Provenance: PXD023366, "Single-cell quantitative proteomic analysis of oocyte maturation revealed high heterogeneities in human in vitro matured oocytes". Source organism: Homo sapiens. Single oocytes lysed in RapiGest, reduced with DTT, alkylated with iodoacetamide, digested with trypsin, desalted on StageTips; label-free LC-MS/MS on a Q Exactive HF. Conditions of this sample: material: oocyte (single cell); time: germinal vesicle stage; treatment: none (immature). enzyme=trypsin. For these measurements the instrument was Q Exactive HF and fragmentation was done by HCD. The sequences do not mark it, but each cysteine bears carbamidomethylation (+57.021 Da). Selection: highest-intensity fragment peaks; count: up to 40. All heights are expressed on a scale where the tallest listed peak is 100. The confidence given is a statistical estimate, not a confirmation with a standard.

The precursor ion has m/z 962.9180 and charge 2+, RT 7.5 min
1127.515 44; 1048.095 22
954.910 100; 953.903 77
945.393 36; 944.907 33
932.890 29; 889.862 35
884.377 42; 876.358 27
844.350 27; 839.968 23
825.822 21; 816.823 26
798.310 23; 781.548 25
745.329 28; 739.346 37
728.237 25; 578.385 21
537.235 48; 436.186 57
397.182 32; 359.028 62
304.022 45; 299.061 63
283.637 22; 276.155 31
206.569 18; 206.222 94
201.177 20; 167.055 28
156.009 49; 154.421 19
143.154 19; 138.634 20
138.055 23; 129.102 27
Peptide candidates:
  GTHTGERPYQCTTCEK: 90%
Modifications: only the fixed ones | Elemental formula: C77H121N25O29S2 | Mass error: +0.6 ppm | Intensity explained: 34% | Backbone bonds with an ion: 7 of 15 | Protein: Zinc finger protein 840 (ZNF840P, A6NDX5) | Protein's organism: Homo sapiens | Measured neutral mass: 1923.821 Da | Residues the ladder does not order: G1-T4, G5-R7, P8-Q10, C11-T12
Fragment ions:
mz,ion
276.155,y2+
436.186,y3+
537.235,y4+
798.310,y6+
397.182,b4+
739.346,b7+
1127.515,b10+
745.329,b13++
889.862,b15++
129.102,y1-H2O+
816.823,b14-NH3++
953.903,parent-H2O++